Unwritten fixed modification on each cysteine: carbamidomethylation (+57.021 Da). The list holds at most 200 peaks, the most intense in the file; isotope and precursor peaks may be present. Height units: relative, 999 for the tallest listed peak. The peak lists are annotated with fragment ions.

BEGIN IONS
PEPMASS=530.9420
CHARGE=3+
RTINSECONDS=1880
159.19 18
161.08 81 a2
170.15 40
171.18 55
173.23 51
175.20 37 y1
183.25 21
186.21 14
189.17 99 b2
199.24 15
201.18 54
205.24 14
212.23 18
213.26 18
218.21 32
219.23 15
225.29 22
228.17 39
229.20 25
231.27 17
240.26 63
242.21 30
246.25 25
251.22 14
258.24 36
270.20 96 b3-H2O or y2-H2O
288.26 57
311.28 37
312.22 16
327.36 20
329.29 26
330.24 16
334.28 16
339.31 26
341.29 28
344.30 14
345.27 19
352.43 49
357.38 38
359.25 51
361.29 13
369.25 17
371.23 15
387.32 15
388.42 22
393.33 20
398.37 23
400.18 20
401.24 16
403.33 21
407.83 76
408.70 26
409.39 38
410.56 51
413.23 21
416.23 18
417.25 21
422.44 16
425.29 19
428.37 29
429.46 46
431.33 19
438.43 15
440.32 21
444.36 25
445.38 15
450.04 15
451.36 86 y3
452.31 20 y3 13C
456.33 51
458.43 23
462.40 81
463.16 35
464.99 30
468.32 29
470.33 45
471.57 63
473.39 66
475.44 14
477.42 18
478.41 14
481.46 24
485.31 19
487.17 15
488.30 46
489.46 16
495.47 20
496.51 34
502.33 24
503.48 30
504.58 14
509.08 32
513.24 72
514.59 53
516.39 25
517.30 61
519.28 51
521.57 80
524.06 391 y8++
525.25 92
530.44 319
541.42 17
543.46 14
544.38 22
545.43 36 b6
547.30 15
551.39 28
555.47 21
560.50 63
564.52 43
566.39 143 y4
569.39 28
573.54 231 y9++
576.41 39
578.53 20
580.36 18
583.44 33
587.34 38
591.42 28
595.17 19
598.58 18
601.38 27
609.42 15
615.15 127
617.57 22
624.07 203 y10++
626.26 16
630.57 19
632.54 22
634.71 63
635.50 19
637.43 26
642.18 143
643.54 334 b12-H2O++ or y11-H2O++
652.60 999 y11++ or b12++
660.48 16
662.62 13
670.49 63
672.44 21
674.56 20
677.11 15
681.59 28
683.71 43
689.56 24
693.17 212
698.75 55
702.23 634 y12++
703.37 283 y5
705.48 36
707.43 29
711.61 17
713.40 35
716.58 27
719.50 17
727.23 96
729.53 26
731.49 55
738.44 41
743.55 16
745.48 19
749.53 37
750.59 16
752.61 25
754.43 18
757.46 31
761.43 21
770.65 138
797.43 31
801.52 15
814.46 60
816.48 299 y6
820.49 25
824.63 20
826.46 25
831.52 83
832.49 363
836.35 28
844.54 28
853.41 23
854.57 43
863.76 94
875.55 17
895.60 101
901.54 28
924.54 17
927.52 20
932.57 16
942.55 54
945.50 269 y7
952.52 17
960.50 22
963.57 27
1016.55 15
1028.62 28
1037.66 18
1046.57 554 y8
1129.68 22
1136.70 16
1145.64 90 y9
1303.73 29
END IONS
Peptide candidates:
  STVGTVTELHDYLR 99%
PTMs: none
Calculated mass: 1589.8049 Da
Precursor mass error: -0.5 ppm
Bond coverage: 10 of 13
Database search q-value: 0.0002
Neutral mass: 1589.804 Da

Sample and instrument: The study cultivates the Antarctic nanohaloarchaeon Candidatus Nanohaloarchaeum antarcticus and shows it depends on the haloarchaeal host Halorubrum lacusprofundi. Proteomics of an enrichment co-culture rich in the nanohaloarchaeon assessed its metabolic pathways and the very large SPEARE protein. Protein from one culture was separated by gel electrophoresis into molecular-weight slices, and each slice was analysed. Recorded for this sample: run type: fraction series; organism: Candidatus Nanohaloarchaeum antarcticus with Halorubrum lacusprofundi (enrichment co-culture); material: cells (whole cell protein extract); extract: SDS-PAGE gel slice, in-gel trypsin digest; fraction: gel slice 95-175 kDa. The proteins had been digested by trypsin. Instrument = Orbitrap Fusion Lumos. Fragment tolerance: 0.5 m/z.